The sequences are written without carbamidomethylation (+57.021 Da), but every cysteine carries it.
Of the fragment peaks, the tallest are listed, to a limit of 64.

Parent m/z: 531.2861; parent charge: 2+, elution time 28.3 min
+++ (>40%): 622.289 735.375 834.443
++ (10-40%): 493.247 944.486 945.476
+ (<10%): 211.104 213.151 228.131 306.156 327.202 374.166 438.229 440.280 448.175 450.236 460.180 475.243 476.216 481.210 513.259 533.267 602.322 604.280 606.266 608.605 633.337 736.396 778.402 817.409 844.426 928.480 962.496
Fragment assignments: y4+ at 493.247; y5+ at 622.289; y6+ at 735.375; y7+ at 834.443; y8+ at 962.496; b2+ at 228.131; b3+ at 327.202; b4+ at 440.280; y4-NH3+ at 476.216; y5-H2O+ at 604.280; y7-NH3+ at 817.409; y8-H2O+ at 944.486; y8-NH3+ at 945.476; b2-NH3+ at 211.104
Putative peptide: VQVIEGNFR
Conf.: 99%
Modifications: none; Calculated mass: 1060.5665 Da; Bond coverage: 5 of 8; Protein's organism: Mus musculus; Order not fixed by the main ion series: G6-R9

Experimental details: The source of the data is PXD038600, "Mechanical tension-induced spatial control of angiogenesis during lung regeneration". The biological material was derived from Mus musculus. The study asks how altered mechanical forces after unilateral pneumonectomy spatially control blood vessel formation during mouse lung regrowth. Extracellular matrix was isolated from proximal and peripheral lung regions of sham-operated and pneumonectomy-treated mice (three each) and profiled by proteomics. Sample conditions: strain: C57BL/6; material: lung; extract: extracellular matrix. The peptides result from digestion with trypsin. Which instrument? Q Exactive HF.